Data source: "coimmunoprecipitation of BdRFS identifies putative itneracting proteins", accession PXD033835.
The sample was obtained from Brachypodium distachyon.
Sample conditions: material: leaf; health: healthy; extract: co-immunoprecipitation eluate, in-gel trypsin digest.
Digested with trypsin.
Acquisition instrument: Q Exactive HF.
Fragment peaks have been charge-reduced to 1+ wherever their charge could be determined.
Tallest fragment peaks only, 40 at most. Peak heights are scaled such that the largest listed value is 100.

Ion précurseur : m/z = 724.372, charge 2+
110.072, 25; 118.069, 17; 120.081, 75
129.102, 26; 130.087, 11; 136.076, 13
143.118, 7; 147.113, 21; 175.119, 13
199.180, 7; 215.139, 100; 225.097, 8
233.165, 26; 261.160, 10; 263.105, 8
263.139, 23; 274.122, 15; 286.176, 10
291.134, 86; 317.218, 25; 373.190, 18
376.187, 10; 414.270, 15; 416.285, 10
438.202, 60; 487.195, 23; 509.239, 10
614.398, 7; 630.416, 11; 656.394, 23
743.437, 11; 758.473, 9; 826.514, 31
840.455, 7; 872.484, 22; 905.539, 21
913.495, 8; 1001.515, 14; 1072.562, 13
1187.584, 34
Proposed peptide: LFDAEEEALAALR
Assignment confidence: 99%
Elemental formula: C64H102N16O22 | Matched intensity: 25% | Bonds covered: 6 of 12 | Residues whose order the peaks leave open: L1-F2, A4-E5, A8-L12
Peak annotations: 120.081 (imm F), 175.119 (y1), 233.165 (a2), 261.160 (b2), 376.187 (b3), 614.398 (y6), 743.437 (y7), 872.484 (y8), 1072.562 (y10), 1187.584 (y11)